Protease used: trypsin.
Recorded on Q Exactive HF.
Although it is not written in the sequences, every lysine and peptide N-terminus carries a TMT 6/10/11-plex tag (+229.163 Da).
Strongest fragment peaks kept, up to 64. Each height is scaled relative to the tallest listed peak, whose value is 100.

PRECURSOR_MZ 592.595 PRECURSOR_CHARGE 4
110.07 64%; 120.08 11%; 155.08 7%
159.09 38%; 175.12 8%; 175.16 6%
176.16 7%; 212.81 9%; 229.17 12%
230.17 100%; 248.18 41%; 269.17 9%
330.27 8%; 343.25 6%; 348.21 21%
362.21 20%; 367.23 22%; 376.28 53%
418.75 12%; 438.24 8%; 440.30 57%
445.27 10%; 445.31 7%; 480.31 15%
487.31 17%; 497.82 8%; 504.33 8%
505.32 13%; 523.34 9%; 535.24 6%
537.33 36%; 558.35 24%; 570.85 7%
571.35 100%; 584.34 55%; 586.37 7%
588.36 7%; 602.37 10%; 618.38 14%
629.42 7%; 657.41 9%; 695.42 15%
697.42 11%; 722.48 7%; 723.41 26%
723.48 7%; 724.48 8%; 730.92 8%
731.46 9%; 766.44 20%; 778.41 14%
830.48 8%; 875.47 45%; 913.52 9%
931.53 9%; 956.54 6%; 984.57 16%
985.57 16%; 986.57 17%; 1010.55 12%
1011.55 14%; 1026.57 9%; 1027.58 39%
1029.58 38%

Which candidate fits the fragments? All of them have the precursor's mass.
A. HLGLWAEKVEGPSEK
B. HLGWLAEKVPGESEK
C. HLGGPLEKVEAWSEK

(B)

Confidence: 0.99
Ion assignments: 376.28 = y1+ | 505.32 = y2+ | 778.41 = y5+ | 875.47 = y6+ | 438.24 = y6++ | 730.92 = y9++ | 766.44 = y10++ | 367.23 = b1+ | 480.31 = b2+ | 537.33 = b3+ | 269.17 = b3++ | 723.41 = b4+ | 362.21 = b4++ | 418.75 = b5++ | 697.42 = b8++ | 487.31 = y2-H2O+ | 445.27 = b6-H2O++ | 695.42 = a4+ | 558.35 = int(AEK) | 586.37 = int(EKV) | 657.41 = int(AEKV) | 110.07 = immonium H | 159.09 = immonium W | 230.17 = tag ion